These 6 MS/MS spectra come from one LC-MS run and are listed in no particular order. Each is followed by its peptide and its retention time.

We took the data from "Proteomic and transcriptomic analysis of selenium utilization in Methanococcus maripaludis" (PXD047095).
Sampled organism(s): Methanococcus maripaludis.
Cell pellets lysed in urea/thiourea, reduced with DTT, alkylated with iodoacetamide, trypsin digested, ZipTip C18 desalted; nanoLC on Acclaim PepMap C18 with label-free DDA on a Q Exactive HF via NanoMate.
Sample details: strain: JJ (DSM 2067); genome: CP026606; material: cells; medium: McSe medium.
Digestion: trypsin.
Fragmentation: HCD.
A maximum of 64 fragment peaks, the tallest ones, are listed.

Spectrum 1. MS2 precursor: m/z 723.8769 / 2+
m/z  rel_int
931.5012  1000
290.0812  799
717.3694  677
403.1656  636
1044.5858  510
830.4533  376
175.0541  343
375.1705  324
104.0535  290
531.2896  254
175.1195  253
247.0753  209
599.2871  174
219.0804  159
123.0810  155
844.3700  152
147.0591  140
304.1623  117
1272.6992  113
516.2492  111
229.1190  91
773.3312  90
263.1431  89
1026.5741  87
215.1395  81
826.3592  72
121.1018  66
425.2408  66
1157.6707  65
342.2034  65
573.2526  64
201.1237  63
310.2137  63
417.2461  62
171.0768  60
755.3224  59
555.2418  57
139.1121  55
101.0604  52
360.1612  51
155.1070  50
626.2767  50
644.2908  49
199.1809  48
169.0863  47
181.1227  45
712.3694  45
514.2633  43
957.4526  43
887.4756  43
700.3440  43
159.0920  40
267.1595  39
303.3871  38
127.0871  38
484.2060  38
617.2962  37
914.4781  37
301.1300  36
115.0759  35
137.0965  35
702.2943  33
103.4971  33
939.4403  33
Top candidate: (carb)-MDLLTLWNLER, probable
Annotated peaks: 175.1195 (y1), 304.1623 (y2), 417.2461 (y3), 531.2896 (y4), 717.3694 (y5), 830.4533 (y6), 931.5012 (y7), 1044.5858 (y8), 1157.6707 (y9), 1272.6992 (y10), 175.0541 (b1), 290.0812 (b2), 403.1656 (b3), 516.2492 (b4), 617.2962 (b5), 514.2633 (y4-NH3), 700.3440 (y5-NH3), 914.4781 (y7-NH3), 1026.5741 (y8-H2O), 599.2871 (b5-H2O), 712.3694 (b6-H2O), 147.0591 (a1), 375.1705 (a3), 201.1237 (int. DL-CO), 215.1395 (int. LT), 229.1190 (int. DL), 301.1300 (int. WN), 342.2034 (int. DLL), 104.0535 (M immonium), 159.0920 (W immonium)
Eluted at 124.0 min

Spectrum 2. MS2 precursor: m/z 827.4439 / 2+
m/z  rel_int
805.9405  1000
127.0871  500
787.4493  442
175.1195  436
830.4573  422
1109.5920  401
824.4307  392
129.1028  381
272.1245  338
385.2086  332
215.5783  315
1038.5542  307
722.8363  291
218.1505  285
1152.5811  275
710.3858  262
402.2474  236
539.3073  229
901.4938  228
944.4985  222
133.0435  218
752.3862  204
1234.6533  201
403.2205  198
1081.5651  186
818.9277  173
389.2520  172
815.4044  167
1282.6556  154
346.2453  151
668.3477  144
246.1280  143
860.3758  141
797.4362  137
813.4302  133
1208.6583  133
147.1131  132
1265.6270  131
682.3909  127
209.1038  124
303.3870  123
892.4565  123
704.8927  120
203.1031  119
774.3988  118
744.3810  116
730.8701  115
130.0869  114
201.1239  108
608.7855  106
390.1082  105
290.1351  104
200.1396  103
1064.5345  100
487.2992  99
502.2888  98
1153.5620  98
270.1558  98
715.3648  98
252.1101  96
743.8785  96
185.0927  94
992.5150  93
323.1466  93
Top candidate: TTSLVAHNPAC(cam)IK(carb)AK, probable
Annotated peaks: 147.1131 (y1), 218.1505 (y2), 389.2520 (y3), 830.4573 (y7), 944.4985 (y8), 1081.5651 (y9), 203.1031 (b2), 290.1351 (b3), 403.2205 (b4), 502.2888 (b5), 710.3858 (b7), 824.4307 (b8), 992.5150 (b10), 1265.6270 (b12), 129.1028 (y1-H2O), 130.0869 (y1-NH3), 200.1396 (y2-H2O), 201.1239 (y2-NH3), 813.4302 (y7-NH3), 1064.5345 (y9-NH3), 185.0927 (b2-H2O), 272.1245 (b3-H2O), 385.2086 (b4-H2O), 682.3909 (a7), 818.9277 (prec-NH3²⁺), 323.1466 (int. AHN), 133.0435 (C(cam) immonium)
Eluted at 41.2 min

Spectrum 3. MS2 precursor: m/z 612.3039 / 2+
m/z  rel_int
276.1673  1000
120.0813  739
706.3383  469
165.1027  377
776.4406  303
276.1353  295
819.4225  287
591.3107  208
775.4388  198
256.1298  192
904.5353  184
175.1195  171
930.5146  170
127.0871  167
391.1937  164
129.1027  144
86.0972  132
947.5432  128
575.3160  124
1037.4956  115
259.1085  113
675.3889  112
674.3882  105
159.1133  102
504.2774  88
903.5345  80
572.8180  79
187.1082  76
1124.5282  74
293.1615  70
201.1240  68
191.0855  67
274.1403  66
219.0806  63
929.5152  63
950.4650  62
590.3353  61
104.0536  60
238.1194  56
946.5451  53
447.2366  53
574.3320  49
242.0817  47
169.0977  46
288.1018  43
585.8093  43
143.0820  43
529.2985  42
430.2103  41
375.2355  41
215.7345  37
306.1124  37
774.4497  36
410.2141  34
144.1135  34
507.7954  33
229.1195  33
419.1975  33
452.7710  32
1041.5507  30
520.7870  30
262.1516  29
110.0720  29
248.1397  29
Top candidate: VSSMLN(deam)SELSR, secure
Annotated peaks: 175.1195 (y1), 262.1516 (y2), 375.2355 (y3), 504.2774 (y4), 591.3107 (y5), 706.3383 (y6), 819.4225 (y7), 410.2141 (y7²⁺), 950.4650 (y8), 1037.4956 (y9), 1124.5282 (y10), 187.1082 (b2), 274.1403 (b3), 169.0977 (b2-H2O), 256.1298 (b3-H2O), 159.1133 (a2), 288.1018 (int. SSM-H2O), 306.1124 (int. SSM), 419.1975 (int. SSML), 86.0972 (L/I immonium), 104.0536 (M immonium)
Eluted at 45.1 min

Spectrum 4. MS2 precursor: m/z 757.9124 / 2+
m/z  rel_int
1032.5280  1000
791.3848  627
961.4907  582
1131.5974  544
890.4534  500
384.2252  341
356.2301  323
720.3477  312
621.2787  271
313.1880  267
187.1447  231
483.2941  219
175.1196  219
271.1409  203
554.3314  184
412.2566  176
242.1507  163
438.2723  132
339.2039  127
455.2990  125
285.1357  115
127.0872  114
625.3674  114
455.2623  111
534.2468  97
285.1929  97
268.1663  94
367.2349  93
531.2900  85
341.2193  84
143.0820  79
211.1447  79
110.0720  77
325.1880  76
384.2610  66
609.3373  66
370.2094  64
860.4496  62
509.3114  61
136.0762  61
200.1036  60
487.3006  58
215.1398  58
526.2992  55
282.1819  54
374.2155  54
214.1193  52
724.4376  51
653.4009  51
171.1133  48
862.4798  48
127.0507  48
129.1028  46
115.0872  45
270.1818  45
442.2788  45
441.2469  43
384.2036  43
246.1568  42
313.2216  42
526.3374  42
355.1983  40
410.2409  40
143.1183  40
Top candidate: AAAGLVAAVAVSC(cam)GAAR, secure
Annotated peaks: 175.1196 (y1), 246.1568 (y2), 374.2155 (y4), 534.2468 (y5), 621.2787 (y6), 720.3477 (y7), 791.3848 (y8), 890.4534 (y9), 961.4907 (y10), 1032.5280 (y11), 1131.5974 (y12), 143.0820 (b2), 214.1193 (b3), 271.1409 (b4), 384.2252 (b5), 483.2941 (b6), 554.3314 (b7), 625.3674 (b8), 724.4376 (b9), 115.0872 (a2), 356.2301 (a5), 455.2990 (a6), 526.3374 (a7), 143.1183 (int. GL-CO), 171.1133 (int. GL), 200.1036 (int. AAG), 242.1507 (int. AGL), 270.1818 (int. GLV), 313.1880 (int. AAGL), 341.2193 (int. AGLV)
Eluted at 63.2 min

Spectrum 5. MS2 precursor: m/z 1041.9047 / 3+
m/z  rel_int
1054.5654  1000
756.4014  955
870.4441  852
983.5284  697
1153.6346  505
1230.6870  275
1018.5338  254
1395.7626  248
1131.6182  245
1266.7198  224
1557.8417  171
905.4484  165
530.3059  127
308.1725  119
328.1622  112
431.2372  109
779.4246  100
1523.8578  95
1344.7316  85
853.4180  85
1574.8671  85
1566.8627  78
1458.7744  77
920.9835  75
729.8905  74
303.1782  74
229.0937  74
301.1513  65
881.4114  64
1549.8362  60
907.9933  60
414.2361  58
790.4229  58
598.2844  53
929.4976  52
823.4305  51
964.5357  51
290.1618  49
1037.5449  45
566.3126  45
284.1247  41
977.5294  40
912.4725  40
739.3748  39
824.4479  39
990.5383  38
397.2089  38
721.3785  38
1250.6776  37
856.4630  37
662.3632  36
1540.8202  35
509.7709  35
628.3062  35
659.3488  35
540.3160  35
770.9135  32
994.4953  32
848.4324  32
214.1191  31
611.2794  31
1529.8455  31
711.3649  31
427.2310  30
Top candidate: GLHPSGLQDILVNNVK(carb)ELVALNPEVQGAR, probable
Annotated peaks: 303.1782 (y3), 431.2372 (y4), 530.3059 (y5), 659.3488 (y6), 756.4014 (y7), 870.4441 (y8), 983.5284 (y9), 1054.5654 (y10), 1153.6346 (y11), 1266.7198 (y12), 1395.7626 (y13), 1566.8627 (y14), 308.1725 (b3), 662.3632 (b7), 790.4229 (b8), 905.4484 (b9), 1018.5338 (b10), 509.7709 (b10²⁺), 1131.6182 (b11), 566.3126 (b11²⁺), 1230.6870 (b12), 1344.7316 (b13), 1458.7744 (b14), 729.8905 (b14²⁺), 1557.8417 (b15), 779.4246 (b15²⁺), 929.4976 (b17²⁺), 739.3748 (y7-NH3), 853.4180 (y8-NH3), 1037.5449 (y10-NH3), 1549.8362 (y14-NH3), 290.1618 (b3-H2O), 721.3785 (b14-NH3²⁺), 1540.8202 (b15-NH3), 770.9135 (b15-NH3²⁺), 856.4630 (b16-NH3²⁺), 920.9835 (b17-NH3²⁺), 977.5294 (b18-NH3²⁺), 990.5383 (a10), 1529.8455 (a15), 214.1191 (int. VN), 229.0937 (int. NN), 301.1513 (int. K(carb)E), 328.1622 (int. VNN), 414.2361 (int. K(carb)EL), 427.2310 (int. VNNV), 598.2844 (int. PSGLQD)
Eluted at 121.1 min

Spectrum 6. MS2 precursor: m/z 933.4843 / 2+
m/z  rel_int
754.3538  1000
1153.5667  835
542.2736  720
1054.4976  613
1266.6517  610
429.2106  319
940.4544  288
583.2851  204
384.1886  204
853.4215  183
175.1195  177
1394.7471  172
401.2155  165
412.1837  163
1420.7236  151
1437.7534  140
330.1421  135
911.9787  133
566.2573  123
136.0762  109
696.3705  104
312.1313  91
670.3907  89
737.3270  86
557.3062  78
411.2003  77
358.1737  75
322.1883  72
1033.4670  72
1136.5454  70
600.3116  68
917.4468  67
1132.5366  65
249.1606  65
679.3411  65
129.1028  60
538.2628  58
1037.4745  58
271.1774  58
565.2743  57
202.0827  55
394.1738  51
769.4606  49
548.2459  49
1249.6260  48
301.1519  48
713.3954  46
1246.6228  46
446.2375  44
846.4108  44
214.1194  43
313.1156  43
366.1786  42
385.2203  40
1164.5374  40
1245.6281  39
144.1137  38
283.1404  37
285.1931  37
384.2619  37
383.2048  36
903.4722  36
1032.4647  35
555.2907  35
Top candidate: AGSNVK(carb)IVNSVPDGYFR, probable
Annotated peaks: 175.1195 (y1), 322.1883 (y2), 542.2736 (y4), 754.3538 (y6), 853.4215 (y7), 940.4544 (y8), 1054.4976 (y9), 1153.5667 (y10), 1266.6517 (y11), 1437.7534 (y12), 330.1421 (b4), 429.2106 (b5), 600.3116 (b6), 713.3954 (b7), 737.3270 (y6-NH3), 1037.4745 (y9-NH3), 1136.5454 (y10-NH3), 1249.6260 (y11-NH3), 1420.7236 (y12-NH3), 312.1313 (b4-H2O), 313.1156 (b4-NH3), 411.2003 (b5-H2O), 412.1837 (b5-NH3), 583.2851 (b6-NH3), 696.3705 (b7-NH3), 401.2155 (a5), 202.0827 (int. SN), 214.1194 (int. NV), 271.1774 (int. VK(carb)), 283.1404 (int. SNV-H2O), 285.1931 (int. K(carb)I), 301.1519 (int. SNV), 358.1737 (int. GSNV), 384.2619 (int. VK(carb)I), 385.2203 (int. NVK(carb)), 136.0762 (Y immonium)
Eluted at 70.0 min